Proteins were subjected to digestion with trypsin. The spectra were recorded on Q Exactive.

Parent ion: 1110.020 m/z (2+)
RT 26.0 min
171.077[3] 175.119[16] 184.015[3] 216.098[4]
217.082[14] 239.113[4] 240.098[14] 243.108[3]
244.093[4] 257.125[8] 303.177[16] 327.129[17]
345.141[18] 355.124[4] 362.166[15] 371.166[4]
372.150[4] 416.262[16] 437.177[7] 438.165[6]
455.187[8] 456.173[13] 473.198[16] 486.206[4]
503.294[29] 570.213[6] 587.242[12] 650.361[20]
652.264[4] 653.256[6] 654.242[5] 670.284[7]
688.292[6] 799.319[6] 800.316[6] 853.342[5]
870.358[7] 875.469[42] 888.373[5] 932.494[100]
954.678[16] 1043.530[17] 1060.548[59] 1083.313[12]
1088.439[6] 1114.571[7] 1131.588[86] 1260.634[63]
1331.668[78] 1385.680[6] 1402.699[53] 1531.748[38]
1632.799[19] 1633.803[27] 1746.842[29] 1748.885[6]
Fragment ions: y1 175.119, y2 303.177, y3 416.262, y4 503.294, y5 650.361, y7 875.469, y8 932.494, y9 1060.548, y10 1131.588, y11 1260.634, y12 1331.668, y13 1402.699, y14 1531.748, y15 1632.799, y16 1746.842, b2 217.082, b3 345.141, b4 473.198, b5 587.242, b6 688.292, b8 888.373, b10 1088.439, y9-NH3 1043.530, y10-NH3 1114.571, y13-NH3 1385.680, b3-H2O 327.129, b4-H2O 455.187, b4-NH3 456.173, b5-NH3 570.213, b6-H2O 670.284, b7-H2O 799.319, b8-H2O 870.358, int(NT) 216.098, int(QN) 243.108, int(DQ) 244.093, int(QQ) 257.125, int(QQN) 371.166, int(DQQ) 372.150, y15 isotope 1633.803
Best hit: TDQQNTEAAEAQGPQFSLQR (0.99)
Mods: none
Chemical formula: C91H143N29O36
Matched intensity: 88%
Backbone bonds with an ion: 17 of 19
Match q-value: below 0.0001
Precursor neutral mass: 2218.025 Da